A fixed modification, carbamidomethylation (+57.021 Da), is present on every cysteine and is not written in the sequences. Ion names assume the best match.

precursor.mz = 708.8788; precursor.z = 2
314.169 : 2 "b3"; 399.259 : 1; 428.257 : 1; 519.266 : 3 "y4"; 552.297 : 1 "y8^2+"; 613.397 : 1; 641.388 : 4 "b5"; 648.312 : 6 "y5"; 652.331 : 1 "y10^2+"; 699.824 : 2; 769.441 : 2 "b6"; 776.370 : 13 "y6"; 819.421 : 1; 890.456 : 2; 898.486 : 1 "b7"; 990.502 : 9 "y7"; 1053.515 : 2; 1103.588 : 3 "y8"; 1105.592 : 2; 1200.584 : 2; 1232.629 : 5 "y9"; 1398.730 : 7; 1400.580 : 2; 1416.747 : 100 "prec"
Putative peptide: LAELK[+86.0368]QECLAR
Estimated confidence: 0.90
Modifications: hydroxyisobutyrylation on K5 | Formula: C60H105N17O20S | Matched intensity: 88% | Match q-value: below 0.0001 | From protein: SAP domain-containing ribonucleoprotein (Sarnp, Q9D1J3) | Observed mass: 1415.743 Da | Residues whose order the peaks leave open: C8-R11

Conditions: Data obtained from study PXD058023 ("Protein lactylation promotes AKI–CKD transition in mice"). Source species: Mus musculus. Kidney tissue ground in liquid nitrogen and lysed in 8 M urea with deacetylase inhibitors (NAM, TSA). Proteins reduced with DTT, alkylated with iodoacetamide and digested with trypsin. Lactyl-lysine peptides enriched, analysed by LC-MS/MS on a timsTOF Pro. Cleaved with trypsin. The instrument used was timsTOF Pro. These are deconvoluted peaks, so an ion of higher charge, the precursor included, can appear at its 1+ m/z.